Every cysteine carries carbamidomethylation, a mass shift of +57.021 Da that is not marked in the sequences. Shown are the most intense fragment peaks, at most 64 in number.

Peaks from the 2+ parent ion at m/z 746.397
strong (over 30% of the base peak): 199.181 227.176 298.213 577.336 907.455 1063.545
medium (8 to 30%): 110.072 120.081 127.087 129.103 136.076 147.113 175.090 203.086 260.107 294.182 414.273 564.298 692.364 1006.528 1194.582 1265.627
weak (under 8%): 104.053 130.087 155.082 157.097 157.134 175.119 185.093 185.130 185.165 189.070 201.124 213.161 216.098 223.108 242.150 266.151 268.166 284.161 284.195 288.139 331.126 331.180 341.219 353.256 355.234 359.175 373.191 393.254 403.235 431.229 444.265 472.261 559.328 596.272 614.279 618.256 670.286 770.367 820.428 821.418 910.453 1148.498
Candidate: LLAMGVSQDPSVFK
Certainty: very strong, 99%
Molecular formula: C67H110N16O20S | Bonds covered: 11 of 13 | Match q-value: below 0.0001 | Protein: Septin-type G domain-containing protein (FUG_LOCUS541750, A0A4U9EYT7) | Position in protein: 458-471
Fragment annotation: {"imm(M)": 104.053, "imm(F)": 120.081, "y1-18": 129.103, "y1-17": 130.087, "y1": 147.113, "int. GV": 157.097, "int. LA-28": 157.134, "int. AM-28": 175.090, "int. PS": 185.093, "int. LA": 185.130, "int. MG": 189.070, "a2": 199.181, "int. AM": 203.086, "int. SQ": 216.098, "b2": 227.176, "int. AMG": 260.107, "int. PSV-18": 266.151, "int. PSV": 284.161, "int. MGV": 288.139, "y2": 294.182, "b3": 298.213, "int. SQD": 331.126, "int. AMGV": 359.175, "int. LAMG": 373.191, "y3": 393.254, "int. PSVF": 431.229, "y5-18": 559.328, "y5": 577.336, "y6": 692.364, "y7": 820.428, "y8": 907.455, "y9": 1006.528, "y10": 1063.545, "y11": 1194.582, "y12": 1265.627}

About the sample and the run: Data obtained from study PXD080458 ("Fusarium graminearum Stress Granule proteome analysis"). Sampled organism(s): Fusarium graminearum. Recorded for this sample: extract: stress granule-enriched fraction. The proteins were cleaved with trypsin. The peptides were measured on Q Exactive.